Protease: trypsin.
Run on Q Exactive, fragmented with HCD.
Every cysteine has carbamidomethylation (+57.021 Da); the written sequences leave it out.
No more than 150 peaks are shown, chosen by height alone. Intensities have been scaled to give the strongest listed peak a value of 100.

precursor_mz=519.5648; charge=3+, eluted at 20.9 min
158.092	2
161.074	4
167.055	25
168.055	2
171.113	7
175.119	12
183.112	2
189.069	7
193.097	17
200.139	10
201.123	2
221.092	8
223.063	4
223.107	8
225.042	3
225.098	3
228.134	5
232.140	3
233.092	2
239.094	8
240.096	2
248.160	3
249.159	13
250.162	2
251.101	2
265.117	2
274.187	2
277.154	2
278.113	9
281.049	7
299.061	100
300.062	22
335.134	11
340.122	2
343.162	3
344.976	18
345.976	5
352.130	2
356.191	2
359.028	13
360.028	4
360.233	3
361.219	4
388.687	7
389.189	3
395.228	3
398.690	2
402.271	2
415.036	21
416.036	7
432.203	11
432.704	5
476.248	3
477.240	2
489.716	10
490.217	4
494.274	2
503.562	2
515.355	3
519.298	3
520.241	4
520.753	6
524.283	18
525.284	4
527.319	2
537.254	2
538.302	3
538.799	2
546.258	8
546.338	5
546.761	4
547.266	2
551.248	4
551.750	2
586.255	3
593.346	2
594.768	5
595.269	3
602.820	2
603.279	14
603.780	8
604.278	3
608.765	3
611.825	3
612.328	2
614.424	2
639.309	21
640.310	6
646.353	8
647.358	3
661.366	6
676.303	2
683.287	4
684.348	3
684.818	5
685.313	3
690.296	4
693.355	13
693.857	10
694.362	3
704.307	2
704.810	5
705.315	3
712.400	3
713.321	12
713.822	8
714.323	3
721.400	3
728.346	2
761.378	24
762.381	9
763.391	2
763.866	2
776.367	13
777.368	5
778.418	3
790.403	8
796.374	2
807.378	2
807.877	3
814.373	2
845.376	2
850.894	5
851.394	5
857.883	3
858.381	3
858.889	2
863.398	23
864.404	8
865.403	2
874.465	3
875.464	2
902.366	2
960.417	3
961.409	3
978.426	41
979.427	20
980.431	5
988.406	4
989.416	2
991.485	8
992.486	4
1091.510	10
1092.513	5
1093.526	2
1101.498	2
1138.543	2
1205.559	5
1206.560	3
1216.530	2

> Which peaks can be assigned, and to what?
* 175.119 = y1 +R
* 274.187 = y2 +V
* 361.219 = y3 +S
* 524.283 = y4 +Y
* 639.309 = y5 +D
* 776.367 = y6 +H
* 388.687 = y6++
* 863.398 = y7 +S
* 432.203 = y7++
* 978.426 = y8 +D
* 489.716 = y8++
* 1091.510 = y9 +I
* 546.258 = y9++
* 1205.559 = y10 +N
* 603.279 = y10++
* 713.321 = y12++ +GY
* 189.069 = b2 +MG
* 352.130 = b3 +Y
* 158.092 = y1-NH3
* 960.417 = y8-H2O
* 537.254 = y9-H2O++
* 594.768 = y10-NH3++
* 676.303 = y11-NH3++
* 704.810 = y12-NH3++
* 161.074 = a2
* 335.134 = int GYN
* 340.122 = int DSH
* 343.162 = int NID
* 389.189 = y6++ isotope
* 432.704 = y7++ isotope
* 490.217 = y8++ isotope
* 525.284 = y4 isotope
* 546.761 = y9++ isotope
* 547.266 = y9++ 2nd isotope
* 595.269 = y10-NH3++ isotope
* 603.780 = y10++ isotope
* 604.278 = y10++ 2nd isotope
* 640.310 = y5 isotope
* 705.315 = y12-NH3++ isotope
* 713.822 = y12++ isotope
* 714.323 = y12++ 2nd isotope
* 777.368 = y6 isotope
* 864.404 = y7 isotope
* 865.403 = y7 2nd isotope
* 979.427 = y8 isotope
* 980.431 = y8 2nd isotope
* 1092.513 = y9 isotope
* 1206.560 = y10 isotope

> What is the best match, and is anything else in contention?
MGYNIDSHDYSVR (0.99)

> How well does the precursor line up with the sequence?
The m/z calculates to 519.5648, so the error is 0.0 ppm.

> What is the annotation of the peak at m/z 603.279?
m/z 603.279: y10++, the last 10 residues (NIDSHDYSVR), charge 2+.

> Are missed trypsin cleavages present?
There are none.